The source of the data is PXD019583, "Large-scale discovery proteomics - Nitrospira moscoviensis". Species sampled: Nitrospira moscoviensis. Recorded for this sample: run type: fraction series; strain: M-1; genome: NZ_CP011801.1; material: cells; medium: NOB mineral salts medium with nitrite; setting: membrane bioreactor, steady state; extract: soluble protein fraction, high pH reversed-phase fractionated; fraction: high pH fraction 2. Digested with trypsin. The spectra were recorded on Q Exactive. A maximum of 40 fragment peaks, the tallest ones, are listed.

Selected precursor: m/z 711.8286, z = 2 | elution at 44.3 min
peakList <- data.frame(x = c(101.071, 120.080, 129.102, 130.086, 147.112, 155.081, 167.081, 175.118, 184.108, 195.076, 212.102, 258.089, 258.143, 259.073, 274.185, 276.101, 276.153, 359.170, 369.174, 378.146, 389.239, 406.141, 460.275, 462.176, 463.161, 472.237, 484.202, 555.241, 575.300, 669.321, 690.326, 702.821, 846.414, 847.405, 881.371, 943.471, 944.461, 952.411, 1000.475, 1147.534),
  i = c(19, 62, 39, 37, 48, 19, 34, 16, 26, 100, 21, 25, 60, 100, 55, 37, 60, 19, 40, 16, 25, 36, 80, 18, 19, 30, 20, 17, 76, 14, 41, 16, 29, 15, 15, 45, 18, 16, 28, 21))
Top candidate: QM[Oxidation]FGPGVDN[Deamidated]AIEK
Confidence: 99%
Other possibilities: none close
Mods: oxidation on M2 and deamidation on N9
Error: -4.9 ppm
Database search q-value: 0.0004
Order not shown by the fragments: Q1-M2, F3-G4, G6-V7
Fragment annotation:
  147.112 y1
  276.153 y2
  389.239 y3
  460.275 y4
  575.300 y5
  690.326 y6
  846.414 y8
  943.471 y9
  472.237 y9++
  276.101 b2
  129.102 y1-H2O
  130.086 y1-NH3
  258.143 y2-H2O
  212.102 b2-CH4SO
  258.089 b2-H2O
  259.073 b2-NH3
  359.170 b3-CH4SO
  406.141 b3-NH3
  462.176 b4-H2O
  463.161 b4-NH3
  101.071 a1
  702.821 p-H2O++
  155.081 int GP
  369.174 int PGVD
  484.202 int PGVDN[Deamidated]
  555.241 int PGVDN[Deamidated]A
  120.080 Imm-F